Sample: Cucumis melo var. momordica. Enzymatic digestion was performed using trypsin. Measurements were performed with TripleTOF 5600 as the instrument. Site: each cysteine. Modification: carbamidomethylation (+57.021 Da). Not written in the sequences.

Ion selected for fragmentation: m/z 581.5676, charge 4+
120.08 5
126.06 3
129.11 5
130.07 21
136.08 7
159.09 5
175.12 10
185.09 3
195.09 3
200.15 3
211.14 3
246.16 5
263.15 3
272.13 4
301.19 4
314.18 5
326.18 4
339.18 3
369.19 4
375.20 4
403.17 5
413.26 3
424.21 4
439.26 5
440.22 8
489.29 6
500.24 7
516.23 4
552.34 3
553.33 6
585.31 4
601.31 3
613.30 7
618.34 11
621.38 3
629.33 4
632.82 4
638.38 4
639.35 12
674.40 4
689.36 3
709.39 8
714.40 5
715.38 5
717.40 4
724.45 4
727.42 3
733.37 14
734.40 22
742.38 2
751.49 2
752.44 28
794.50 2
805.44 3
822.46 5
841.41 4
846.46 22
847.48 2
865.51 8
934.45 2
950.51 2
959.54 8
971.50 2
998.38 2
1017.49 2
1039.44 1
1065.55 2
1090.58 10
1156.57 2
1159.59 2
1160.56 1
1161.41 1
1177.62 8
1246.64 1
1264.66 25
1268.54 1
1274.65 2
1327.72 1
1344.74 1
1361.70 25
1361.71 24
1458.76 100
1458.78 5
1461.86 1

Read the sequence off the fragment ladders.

At charge 4+, a precursor m/z of 581.5676 gives a neutral mass of 2322.241 Da.

y-ion ladder, read starting at the C-terminus, from H2O plus a proton (19.018):
y1 175.12: +156.10 = R
y3 489.29: +314.17 = maybe K + W; order not shown
y4 618.34: +129.05 = E
y5 733.37: +115.03 = D
y6 846.46: +113.09 = L/I
y7 959.54: +113.08 = L/I
y8 1090.58: +131.04 = M
y9 1177.62: +87.04 = S
y10 1264.66: +87.04 = S
y11 1361.70: +97.04 = P
y12 1458.76: +97.06 = P
Step from the final y ion to the whole peptide (MH+): 864.49 = an unread stretch

From a start of one proton (1.007), the b ions read from the N-terminal end:
b2 200.15: +199.14 = maybe A + K; order not shown
b3 314.18: +114.03 = N
b 639.35: +325.17 = an unread stretch
b 752.44: +113.09 = L/I
b 865.51: +113.07 = L/I

That gives (199.14 Da)N(325.17 Da)LLPPSSMLLDE(314.17 Da)R; these steps do not settle the rest. Read L as L or I.

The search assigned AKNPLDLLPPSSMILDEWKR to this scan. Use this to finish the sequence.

199.14 Da is AK, whose residues add up to 199.132.
325.17 Da is PLD, whose residues add up to 325.164.
314.17 Da is WK, whose residues add up to 314.174.
The peptide's calculated mass is 2322.241 Da.

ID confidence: 99%
Ions assigned:
175.12 → y1 +R
489.29 → y3 +WK
618.34 → y4 +E
733.37 → y5 +D
846.46 → y6 +L
959.54 → y7 +I
1090.58 → y8 +M
1177.62 → y9 +S
1264.66 → y10 +S
632.82 → y10(2+)
1361.70 → y11 +P
1458.76 → y12 +P
200.15 → b2 +AK
314.18 → b3 +N
639.35 → b6 +PLD
752.44 → b7 +L
865.51 → b8 +L
601.31 → y4-NH3
1159.59 → y9-H2O
1246.64 → y10-H2O
724.45 → a7
185.09 → internal-PS
272.13 → internal-PSS
439.26 → internal-PLDL
440.22 → internal-NPLD
552.34 → internal-PLDLL
613.30 → internal-PPSSMI
159.09 → immonium W